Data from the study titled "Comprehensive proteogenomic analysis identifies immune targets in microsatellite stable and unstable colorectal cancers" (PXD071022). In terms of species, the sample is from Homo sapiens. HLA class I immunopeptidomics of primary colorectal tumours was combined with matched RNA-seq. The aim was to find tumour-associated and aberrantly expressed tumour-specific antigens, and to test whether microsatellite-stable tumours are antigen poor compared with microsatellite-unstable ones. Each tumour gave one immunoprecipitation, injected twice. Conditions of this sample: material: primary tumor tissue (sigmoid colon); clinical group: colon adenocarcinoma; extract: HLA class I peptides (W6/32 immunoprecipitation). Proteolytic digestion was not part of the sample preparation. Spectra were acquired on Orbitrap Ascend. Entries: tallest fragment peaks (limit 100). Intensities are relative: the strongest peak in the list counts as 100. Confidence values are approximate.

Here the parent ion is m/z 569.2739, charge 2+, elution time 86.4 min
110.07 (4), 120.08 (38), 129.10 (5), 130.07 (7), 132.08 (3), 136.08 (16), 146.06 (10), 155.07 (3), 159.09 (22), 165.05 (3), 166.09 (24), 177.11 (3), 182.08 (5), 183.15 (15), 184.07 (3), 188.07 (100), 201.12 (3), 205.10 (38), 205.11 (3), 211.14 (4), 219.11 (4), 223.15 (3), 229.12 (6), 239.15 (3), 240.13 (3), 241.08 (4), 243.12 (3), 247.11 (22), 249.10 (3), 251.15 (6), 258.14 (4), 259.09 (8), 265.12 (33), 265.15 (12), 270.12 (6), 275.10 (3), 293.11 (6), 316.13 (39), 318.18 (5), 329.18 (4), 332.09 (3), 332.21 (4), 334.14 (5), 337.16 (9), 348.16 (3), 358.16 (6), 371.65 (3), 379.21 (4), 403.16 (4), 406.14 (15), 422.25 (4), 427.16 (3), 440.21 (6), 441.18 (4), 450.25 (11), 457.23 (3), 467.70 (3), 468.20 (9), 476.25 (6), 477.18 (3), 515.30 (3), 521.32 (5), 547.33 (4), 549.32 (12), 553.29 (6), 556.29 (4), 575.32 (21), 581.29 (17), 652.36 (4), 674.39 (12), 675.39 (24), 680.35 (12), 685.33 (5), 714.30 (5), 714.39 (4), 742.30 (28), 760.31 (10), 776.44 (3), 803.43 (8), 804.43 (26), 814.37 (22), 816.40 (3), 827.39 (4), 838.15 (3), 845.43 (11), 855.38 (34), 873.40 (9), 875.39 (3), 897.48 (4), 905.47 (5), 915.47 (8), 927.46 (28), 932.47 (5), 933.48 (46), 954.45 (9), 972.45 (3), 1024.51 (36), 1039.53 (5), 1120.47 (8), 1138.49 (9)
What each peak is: y1 +F (166.09); y2 +V (265.15); y4 +HL (515.30); y6 +AQ (714.39); y7 +M (845.43); b2 +EY (293.11); b6 (760.31); b7 +L (873.40); b8 +V (972.45); b2-H2O (275.10); b3-H2O (406.14); b4-H2O (477.18); b6-H2O (742.30); b6-H2O++ (371.65); b7-H2O (855.38); b8-H2O (954.45); a2 (265.12); int AQH (337.16); int QHL (379.21); int AQHL (450.25); int MAQH (468.20); imm(H) (110.07); imm(F) (120.08); imm(Y) (136.08)
Possible identities: {"EYMAQHLVF": "high, 99%"}
Modified residues: none
Molecular formula: C53H76N12O14S
Monoisotopic mass: 1136.5325 Da
Species: Homo sapiens
Order not shown by the fragments: E1-Y2, A4-Q5
Likely co-fragmented peptide: KEAFVVEEW (2+), giving y1 (205.10); b2 (258.14); b3 (329.18); y2 (334.14); b4 (476.25); b5 (575.32); b6 (674.39); b7 (803.43); b8 (932.47)